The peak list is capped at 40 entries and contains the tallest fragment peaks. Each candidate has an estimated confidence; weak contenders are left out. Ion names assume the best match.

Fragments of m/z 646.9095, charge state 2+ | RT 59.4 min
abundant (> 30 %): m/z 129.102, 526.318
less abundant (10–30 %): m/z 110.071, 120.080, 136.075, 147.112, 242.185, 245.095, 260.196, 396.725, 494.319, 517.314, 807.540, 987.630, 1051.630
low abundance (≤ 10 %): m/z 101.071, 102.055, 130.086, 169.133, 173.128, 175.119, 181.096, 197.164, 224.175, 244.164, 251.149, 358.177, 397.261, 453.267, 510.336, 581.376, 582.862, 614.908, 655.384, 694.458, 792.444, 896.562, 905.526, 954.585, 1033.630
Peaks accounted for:
  147.112 y1+ +K
  260.196 y2+ +L
  510.336 y4+ +LH
  581.376 y5+ +A
  694.458 y6+ +L
  807.540 y7+ +I
  954.585 y8+ +M[Oxidation]
  1051.630 y9+ +P
  526.318 y9++
  582.862 y10++ +L
  242.185 b2+ +KL
  896.562 b8+
  517.314 b9++ +H
  129.102 y1-H2O+
  130.086 y1-NH3+
  987.630 y9-CH4SO+
  494.319 y9-CH4SO++
  224.175 b2-H2O+
  614.908 p-CH4SO++
  245.095 PM[Oxidation] internal
  251.149 LH internal
  358.177 LPM[Oxidation] internal
  655.384 PM[Oxidation]ILAL internal
  110.071 H immonium
Sequences that fit: {"KLPM[Oxidation]ILALHLK": "almost certain"}
Precursor mass error: -0.4 ppm
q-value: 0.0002
Measured neutral mass: 1291.804 Da
Order not shown by the fragments: none

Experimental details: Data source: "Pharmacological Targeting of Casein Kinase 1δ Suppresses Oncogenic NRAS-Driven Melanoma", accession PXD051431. The sample analysed here came from Homo sapiens. Peptides were produced with trypsin as the protease. Data were collected with HCD fragmentation on Q Exactive.